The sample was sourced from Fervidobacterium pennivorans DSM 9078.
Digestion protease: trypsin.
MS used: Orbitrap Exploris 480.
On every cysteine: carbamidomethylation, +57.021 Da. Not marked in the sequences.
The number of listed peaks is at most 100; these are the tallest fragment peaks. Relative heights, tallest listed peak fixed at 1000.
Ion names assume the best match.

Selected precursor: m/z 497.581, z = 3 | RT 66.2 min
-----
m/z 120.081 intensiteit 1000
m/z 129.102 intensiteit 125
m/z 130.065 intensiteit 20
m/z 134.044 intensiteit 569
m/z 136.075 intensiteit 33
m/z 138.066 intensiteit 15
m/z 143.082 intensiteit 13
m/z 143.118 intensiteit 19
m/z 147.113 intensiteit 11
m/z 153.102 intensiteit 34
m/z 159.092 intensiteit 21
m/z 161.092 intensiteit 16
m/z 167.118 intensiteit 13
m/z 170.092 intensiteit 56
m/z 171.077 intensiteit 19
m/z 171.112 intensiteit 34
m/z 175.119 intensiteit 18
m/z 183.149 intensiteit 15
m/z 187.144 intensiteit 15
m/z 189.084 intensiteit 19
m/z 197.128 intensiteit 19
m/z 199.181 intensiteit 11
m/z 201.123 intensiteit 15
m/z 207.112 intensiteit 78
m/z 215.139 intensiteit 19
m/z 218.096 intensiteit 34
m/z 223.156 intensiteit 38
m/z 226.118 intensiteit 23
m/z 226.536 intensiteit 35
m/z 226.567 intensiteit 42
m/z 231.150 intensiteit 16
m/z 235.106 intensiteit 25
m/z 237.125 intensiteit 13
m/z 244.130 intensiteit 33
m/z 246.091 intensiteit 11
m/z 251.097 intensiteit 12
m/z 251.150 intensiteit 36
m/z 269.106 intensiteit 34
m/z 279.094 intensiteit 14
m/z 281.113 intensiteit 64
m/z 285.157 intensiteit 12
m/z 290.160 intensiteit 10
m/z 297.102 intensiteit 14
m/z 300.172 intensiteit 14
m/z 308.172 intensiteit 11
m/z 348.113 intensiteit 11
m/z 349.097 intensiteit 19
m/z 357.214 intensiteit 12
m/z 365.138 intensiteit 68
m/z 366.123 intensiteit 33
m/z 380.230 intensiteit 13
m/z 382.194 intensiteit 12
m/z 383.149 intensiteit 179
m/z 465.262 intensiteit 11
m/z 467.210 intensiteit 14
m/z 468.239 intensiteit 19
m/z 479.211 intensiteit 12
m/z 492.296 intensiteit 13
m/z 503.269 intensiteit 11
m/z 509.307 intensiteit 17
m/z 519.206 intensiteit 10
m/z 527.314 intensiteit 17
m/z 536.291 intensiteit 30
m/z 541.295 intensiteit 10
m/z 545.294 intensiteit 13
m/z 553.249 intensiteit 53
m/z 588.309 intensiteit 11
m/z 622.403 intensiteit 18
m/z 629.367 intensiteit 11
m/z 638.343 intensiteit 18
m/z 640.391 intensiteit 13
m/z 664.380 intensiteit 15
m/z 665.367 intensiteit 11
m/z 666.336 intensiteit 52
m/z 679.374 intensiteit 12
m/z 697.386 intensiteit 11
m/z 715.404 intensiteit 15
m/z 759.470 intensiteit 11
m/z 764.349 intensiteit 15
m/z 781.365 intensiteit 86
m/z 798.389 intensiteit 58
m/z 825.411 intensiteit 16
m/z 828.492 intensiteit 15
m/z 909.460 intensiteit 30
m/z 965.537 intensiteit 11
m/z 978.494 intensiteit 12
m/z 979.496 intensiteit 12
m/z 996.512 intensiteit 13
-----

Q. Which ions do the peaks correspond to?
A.
- y1, 134.044
- y2, 281.113
- b2, 246.091
- b3, 383.149
- b5, 553.249
- b6, 666.336
- b7, 781.365
- b8, 909.460
- b3-H2O, 365.138
- b3-NH3, 366.123
- b4-NH3, 479.211
- a2, 218.096
- a6, 638.343
- IG-CO internal, 143.118
- IG internal, 171.112
- IT-CO internal, 187.144
- IT-H2O internal, 197.128
- SF-CO internal, 207.112
- IT internal, 215.139
- HI-CO internal, 223.156
- SF internal, 235.106
- DK internal, 244.130
- HI internal, 251.150
- MH internal, 269.106
- HIG internal, 308.172
- IDK internal, 357.214
- imm F, 120.081

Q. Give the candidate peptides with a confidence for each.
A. NMHIGIDKITSFD
Estimated confidence: confident, 99%

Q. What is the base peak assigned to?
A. Peak at m/z 120.081, assigned imm F: the immonium ion of phenylalanine.

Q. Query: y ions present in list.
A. y1 and y2.

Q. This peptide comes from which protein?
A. 3-oxoacyl-[acyl-carrier-protein] synthase 2 (Ferpe_0891, H9UBW0), residues 29 to 41.